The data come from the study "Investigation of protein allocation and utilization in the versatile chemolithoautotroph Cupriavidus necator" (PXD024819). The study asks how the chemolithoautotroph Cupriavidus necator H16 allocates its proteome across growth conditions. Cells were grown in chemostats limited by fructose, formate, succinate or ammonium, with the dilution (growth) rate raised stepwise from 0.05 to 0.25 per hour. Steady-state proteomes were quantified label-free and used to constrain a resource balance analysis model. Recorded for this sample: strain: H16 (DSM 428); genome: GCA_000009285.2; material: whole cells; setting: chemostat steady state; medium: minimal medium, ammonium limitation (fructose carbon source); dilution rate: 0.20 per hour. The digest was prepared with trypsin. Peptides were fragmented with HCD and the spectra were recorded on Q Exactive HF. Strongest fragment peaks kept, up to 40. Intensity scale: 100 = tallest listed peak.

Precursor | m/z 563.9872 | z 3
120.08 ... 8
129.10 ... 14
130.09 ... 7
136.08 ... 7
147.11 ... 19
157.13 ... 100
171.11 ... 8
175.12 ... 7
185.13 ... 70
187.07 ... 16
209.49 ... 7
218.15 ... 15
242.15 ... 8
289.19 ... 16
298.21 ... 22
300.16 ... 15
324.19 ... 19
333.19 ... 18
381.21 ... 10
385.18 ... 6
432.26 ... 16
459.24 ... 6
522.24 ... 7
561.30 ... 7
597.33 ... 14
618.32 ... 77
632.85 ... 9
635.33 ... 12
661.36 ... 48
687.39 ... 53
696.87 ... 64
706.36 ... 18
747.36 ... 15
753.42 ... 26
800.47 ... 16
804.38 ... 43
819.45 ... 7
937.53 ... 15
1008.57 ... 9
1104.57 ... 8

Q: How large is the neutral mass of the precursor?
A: 1688.940 Da, i.e. (m/z − 1.00728) × 3.

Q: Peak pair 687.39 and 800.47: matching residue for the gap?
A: The match is leucine or isoleucine (L/I): gap 113.08, residue mass 113.08.

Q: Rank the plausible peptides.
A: AIIAGAGGAAHLPGMIAAK (secure)

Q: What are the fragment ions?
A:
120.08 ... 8 unknown
129.10 ... 14 y1-H2O
130.09 ... 7 y1-NH3
136.08 ... 7 unknown
147.11 ... 19 y1
157.13 ... 100 a2
171.11 ... 8 unknown
175.12 ... 7 unknown
185.13 ... 70 b2
187.07 ... 16 unknown
209.49 ... 7 unknown
218.15 ... 15 y2
242.15 ... 8 int. IAG
289.19 ... 16 y3
298.21 ... 22 b3
300.16 ... 15 unknown
324.19 ... 19 unknown
333.19 ... 18 unknown
381.21 ... 10 unknown
385.18 ... 6 unknown
432.26 ... 16 unknown
459.24 ... 6 unknown
522.24 ... 7 unknown
561.30 ... 7 unknown
597.33 ... 14 y13^2+
618.32 ... 77 unknown
632.85 ... 9 y14^2+
635.33 ... 12 unknown
661.36 ... 48 y15^2+
687.39 ... 53 y7
696.87 ... 64 y16^2+
706.36 ... 18 unknown
747.36 ... 15 unknown
753.42 ... 26 unknown
800.47 ... 16 y8
804.38 ... 43 unknown
819.45 ... 7 unknown
937.53 ... 15 y9
1008.57 ... 9 y10
1104.57 ... 8 unknown

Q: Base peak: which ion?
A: m/z: 157.13 | Ion: a2 | Description: the first 2 residues (AI), charge 1+, minus CO

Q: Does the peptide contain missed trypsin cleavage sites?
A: Zero.